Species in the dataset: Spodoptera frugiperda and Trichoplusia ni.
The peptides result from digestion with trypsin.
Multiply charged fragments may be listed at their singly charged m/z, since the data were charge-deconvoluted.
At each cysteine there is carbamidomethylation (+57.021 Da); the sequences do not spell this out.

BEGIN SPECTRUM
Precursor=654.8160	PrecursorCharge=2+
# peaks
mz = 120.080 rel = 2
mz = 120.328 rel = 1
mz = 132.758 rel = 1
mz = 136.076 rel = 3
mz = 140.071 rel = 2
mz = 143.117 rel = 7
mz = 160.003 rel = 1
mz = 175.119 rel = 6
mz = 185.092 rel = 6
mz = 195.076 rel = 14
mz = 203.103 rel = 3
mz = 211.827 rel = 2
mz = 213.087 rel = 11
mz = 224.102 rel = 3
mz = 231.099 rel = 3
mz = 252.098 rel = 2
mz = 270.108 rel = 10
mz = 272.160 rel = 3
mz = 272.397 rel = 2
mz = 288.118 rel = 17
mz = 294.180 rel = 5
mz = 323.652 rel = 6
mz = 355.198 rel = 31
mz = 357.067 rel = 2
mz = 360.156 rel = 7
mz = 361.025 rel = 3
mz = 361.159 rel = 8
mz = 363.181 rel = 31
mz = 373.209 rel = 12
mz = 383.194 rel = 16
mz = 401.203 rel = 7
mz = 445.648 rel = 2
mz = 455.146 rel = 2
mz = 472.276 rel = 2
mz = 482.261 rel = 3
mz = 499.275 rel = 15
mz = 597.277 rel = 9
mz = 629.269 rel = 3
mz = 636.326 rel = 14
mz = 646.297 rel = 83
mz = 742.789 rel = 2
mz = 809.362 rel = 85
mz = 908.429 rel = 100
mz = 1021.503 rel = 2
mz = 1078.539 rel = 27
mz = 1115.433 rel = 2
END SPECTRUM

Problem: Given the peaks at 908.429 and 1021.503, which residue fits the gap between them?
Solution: The interval measures 113.074 and matches leucine or isoleucine (L/I), residue mass 113.084.

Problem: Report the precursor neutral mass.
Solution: By the relation M = (m/z − 1.00728) × 2, M is 1307.617 Da.

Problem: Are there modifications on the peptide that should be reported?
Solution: The answer is no.

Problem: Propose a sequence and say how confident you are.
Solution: ETGIVYPADGMR
Chance of being right: 0.99

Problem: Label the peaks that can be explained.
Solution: 175.119 = y1 | 363.181 = y3 | 646.297 = y6 | 323.652 = y6 2+ | 809.362 = y7 | 908.429 = y8 | 1021.503 = y9 | 1078.539 = y10 | 231.099 = b2 | 288.118 = b3 | 401.203 = b4 | 629.269 = y6-NH3 | 213.087 = b2-H2O | 270.108 = b3-H2O | 383.194 = b4-H2O | 482.261 = b5-H2O | 203.103 = a2 | 373.209 = a4 | 272.160 = internal-TGI | 136.076 = imm. Y

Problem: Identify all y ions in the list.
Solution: y1, y3, y6, y7, y8, y9 and y10.